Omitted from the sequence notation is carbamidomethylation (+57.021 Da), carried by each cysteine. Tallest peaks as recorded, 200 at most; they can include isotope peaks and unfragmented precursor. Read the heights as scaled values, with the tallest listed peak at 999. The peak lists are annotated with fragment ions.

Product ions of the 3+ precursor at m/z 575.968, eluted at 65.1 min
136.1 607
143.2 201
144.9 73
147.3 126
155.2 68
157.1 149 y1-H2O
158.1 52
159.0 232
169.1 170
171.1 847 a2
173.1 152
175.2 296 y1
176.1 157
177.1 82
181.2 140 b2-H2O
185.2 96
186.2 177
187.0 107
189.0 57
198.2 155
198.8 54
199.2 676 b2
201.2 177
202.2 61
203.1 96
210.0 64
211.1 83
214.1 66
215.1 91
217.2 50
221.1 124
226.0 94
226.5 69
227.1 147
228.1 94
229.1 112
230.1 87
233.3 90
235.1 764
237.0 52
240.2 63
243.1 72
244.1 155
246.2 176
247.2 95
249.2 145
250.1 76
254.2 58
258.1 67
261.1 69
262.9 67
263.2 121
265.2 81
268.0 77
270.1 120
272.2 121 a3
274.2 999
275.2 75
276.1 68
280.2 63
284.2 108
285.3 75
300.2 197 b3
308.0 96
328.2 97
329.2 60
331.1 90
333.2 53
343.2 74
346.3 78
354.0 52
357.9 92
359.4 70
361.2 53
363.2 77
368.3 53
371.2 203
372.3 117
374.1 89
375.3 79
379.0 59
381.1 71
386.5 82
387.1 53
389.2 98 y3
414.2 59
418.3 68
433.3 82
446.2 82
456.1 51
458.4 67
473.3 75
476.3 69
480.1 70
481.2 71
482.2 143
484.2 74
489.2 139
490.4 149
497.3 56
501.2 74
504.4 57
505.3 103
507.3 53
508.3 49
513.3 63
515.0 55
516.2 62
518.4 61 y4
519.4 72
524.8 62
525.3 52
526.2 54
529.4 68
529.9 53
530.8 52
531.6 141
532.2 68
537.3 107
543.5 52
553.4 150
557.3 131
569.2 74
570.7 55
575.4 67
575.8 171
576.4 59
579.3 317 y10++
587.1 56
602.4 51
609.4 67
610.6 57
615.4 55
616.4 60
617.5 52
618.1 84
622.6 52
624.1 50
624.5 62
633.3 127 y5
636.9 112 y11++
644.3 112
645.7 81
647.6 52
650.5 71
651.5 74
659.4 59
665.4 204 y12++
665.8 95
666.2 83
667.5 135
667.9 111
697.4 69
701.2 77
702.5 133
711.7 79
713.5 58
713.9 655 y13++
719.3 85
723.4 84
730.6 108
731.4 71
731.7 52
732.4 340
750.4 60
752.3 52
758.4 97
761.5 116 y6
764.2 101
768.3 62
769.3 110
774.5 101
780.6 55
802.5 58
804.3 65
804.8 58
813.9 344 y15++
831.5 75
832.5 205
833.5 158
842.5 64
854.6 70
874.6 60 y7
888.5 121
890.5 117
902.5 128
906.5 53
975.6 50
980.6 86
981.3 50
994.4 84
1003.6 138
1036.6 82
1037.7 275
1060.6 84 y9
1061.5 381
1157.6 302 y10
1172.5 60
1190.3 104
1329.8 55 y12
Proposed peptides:
  VVTPGDPDALKDETLR: 0.99
Mods: none
Monoisotopic mass: 1724.8945 Da
Matched intensity: 21%
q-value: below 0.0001
From protein: Phosphoglycerate mutase (2,3-diphosphoglycerate-dependent) (AB1Y20_018201, A0AB34JMY1)
Taxon: Prymnesium parvum

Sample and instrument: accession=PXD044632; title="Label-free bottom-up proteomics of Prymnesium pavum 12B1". The sample originates from Prymnesium parvum. Sample details: strain: 12B1; material: lyophilized cell pellet; extract: tryptic peptides (urea/SDS lysate). Peptides were generated by digestion with trypsin. MS2 spectra: HCD, acquired on Orbitrap Fusion. Fragment masses are of low resolution, good to about 0.5 m/z.